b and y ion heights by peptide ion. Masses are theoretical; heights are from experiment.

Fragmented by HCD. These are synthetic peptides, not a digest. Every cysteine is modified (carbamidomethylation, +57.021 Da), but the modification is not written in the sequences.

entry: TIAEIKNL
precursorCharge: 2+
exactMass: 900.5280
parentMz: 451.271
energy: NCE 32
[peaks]
peak_mz:132.102 | int:6 | ann:y1
peak_mz:215.139 | int:95 | ann:b2
peak_mz:246.145 | int:18 | ann:y2
peak_mz:286.176 | int:16 | ann:b3
peak_mz:374.240 | int:95 | ann:y3
peak_mz:487.324 | int:52 | ann:y4
peak_mz:616.366 | int:11 | ann:y5
peak_mz:687.404 | int:100 | ann:y6
$$$$

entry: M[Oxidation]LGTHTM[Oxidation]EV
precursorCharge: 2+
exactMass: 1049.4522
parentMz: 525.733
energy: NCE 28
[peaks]
peak_mz:118.086 | int:13 | ann:y1
peak_mz:247.129 | int:8 | ann:y2
peak_mz:261.127 | int:35 | ann:b2
peak_mz:394.164 | int:11 | ann:y3
peak_mz:402.673 | int:21 | ann:b7^2
peak_mz:467.194 | int:41 | ann:b8^2
peak_mz:495.212 | int:6 | ann:y4
peak_mz:556.255 | int:8 | ann:b5
peak_mz:632.271 | int:8 | ann:y5
peak_mz:657.302 | int:6 | ann:b6
peak_mz:733.319 | int:7 | ann:y6
peak_mz:790.340 | int:100 | ann:y7
peak_mz:804.338 | int:17 | ann:b7
peak_mz:903.424 | int:19 | ann:y8
peak_mz:933.380 | int:24 | ann:b8
$$$$

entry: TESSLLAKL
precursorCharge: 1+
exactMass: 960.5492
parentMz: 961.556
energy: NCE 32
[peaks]
peak_mz:231.098 | int:67 | ann:b2
peak_mz:260.197 | int:87 | ann:y2
peak_mz:318.130 | int:36 | ann:b3
peak_mz:331.234 | int:62 | ann:y3
peak_mz:405.162 | int:41 | ann:b4
peak_mz:444.318 | int:62 | ann:y4
peak_mz:518.246 | int:100 | ann:b5
peak_mz:557.402 | int:23 | ann:y5
peak_mz:631.330 | int:49 | ann:b6
peak_mz:702.367 | int:23 | ann:b7
peak_mz:731.466 | int:34 | ann:y7
$$$$

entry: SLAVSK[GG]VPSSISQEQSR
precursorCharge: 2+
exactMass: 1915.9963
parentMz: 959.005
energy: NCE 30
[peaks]
peak_mz:201.123 | int:5 | ann:b2
peak_mz:272.160 | int:17 | ann:b3
peak_mz:371.229 | int:6 | ann:b4
peak_mz:390.210 | int:1 | ann:y3
peak_mz:458.261 | int:3 | ann:b5
peak_mz:519.252 | int:1 | ann:y4
peak_mz:559.775 | int:1 | ann:y10^2
peak_mz:647.311 | int:1 | ann:y5
peak_mz:700.399 | int:5 | ann:b6
peak_mz:734.343 | int:5 | ann:y6
peak_mz:773.895 | int:2 | ann:y13^2
peak_mz:799.467 | int:10 | ann:b7
peak_mz:847.427 | int:2 | ann:y7
peak_mz:934.459 | int:2 | ann:y8
peak_mz:1021.491 | int:3 | ann:y9
peak_mz:1118.544 | int:100 | ann:y10
peak_mz:1217.612 | int:16 | ann:y11
peak_mz:1459.750 | int:3 | ann:y12
peak_mz:1546.782 | int:7 | ann:y13
$$$$

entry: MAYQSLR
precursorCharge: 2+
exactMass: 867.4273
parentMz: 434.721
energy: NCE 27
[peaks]
peak_mz:175.119 | int:7 | ann:y1
peak_mz:203.085 | int:29 | ann:b2
peak_mz:288.203 | int:3 | ann:y2
peak_mz:333.682 | int:12 | ann:y5^2
peak_mz:366.148 | int:4 | ann:b3
peak_mz:375.235 | int:28 | ann:y3
peak_mz:503.294 | int:39 | ann:y4
peak_mz:666.357 | int:100 | ann:y5
peak_mz:737.394 | int:71 | ann:y6
$$$$

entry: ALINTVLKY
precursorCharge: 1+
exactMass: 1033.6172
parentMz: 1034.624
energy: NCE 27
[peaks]
peak_mz:185.128 | int:6 | ann:b2
peak_mz:298.213 | int:12 | ann:b3
peak_mz:310.176 | int:17 | ann:y2
peak_mz:412.255 | int:14 | ann:b4
peak_mz:423.260 | int:22 | ann:y3
peak_mz:513.303 | int:58 | ann:b5
peak_mz:522.329 | int:16 | ann:y4
peak_mz:612.372 | int:100 | ann:b6
peak_mz:623.376 | int:16 | ann:y5
peak_mz:725.456 | int:34 | ann:b7
peak_mz:737.419 | int:24 | ann:y6
peak_mz:850.503 | int:12 | ann:y7
peak_mz:853.551 | int:14 | ann:b8
$$$$

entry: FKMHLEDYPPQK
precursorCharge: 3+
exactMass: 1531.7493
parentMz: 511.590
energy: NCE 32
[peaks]
peak_mz:147.113 | int:31 | ann:y1
peak_mz:235.142 | int:15 | ann:y4^2
peak_mz:272.639 | int:4 | ann:b4^2
peak_mz:275.171 | int:4 | ann:y2
peak_mz:276.171 | int:6 | ann:b2
peak_mz:329.181 | int:7 | ann:b5^2
peak_mz:372.224 | int:35 | ann:y3
peak_mz:393.702 | int:9 | ann:b6^2
peak_mz:407.211 | int:3 | ann:b3
peak_mz:451.215 | int:25 | ann:b7^2
peak_mz:469.277 | int:100 | ann:y4
peak_mz:532.747 | int:40 | ann:b8^2
peak_mz:544.270 | int:22 | ann:b4
peak_mz:563.780 | int:21 | ann:y9^2
peak_mz:581.273 | int:19 | ann:b9^2
peak_mz:629.300 | int:25 | ann:y10^2
peak_mz:629.800 | int:18 | ann:b10^2
peak_mz:632.340 | int:36 | ann:y5
peak_mz:657.354 | int:7 | ann:b5
peak_mz:693.348 | int:34 | ann:y11^2
peak_mz:747.367 | int:23 | ann:y6
peak_mz:786.397 | int:3 | ann:b6
peak_mz:876.410 | int:23 | ann:y7
peak_mz:901.424 | int:16 | ann:b7
peak_mz:989.494 | int:20 | ann:y8
peak_mz:1064.487 | int:22 | ann:b8
peak_mz:1126.553 | int:4 | ann:y9
peak_mz:1161.540 | int:3 | ann:b9
$$$$

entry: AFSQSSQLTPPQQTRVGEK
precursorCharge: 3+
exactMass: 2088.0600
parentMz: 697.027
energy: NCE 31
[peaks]
peak_mz:147.113 | int:3 | ann:y1
peak_mz:219.113 | int:16 | ann:b2
peak_mz:306.145 | int:3 | ann:b3
peak_mz:521.786 | int:14 | ann:y9^2
peak_mz:570.312 | int:100 | ann:y10^2
peak_mz:620.836 | int:18 | ann:y11^2
peak_mz:677.378 | int:5 | ann:y12^2
peak_mz:689.394 | int:4 | ann:y6
peak_mz:741.407 | int:5 | ann:y13^2
peak_mz:784.923 | int:9 | ann:y14^2
peak_mz:817.453 | int:4 | ann:y7
peak_mz:828.439 | int:19 | ann:y15^2
peak_mz:849.410 | int:2 | ann:b8
peak_mz:892.469 | int:4 | ann:y16^2
peak_mz:935.984 | int:19 | ann:y17^2
peak_mz:945.511 | int:2 | ann:y8
peak_mz:1042.564 | int:14 | ann:y9
peak_mz:1139.617 | int:64 | ann:y10
peak_mz:1240.664 | int:10 | ann:y11
peak_mz:1353.749 | int:3 | ann:y12
$$$$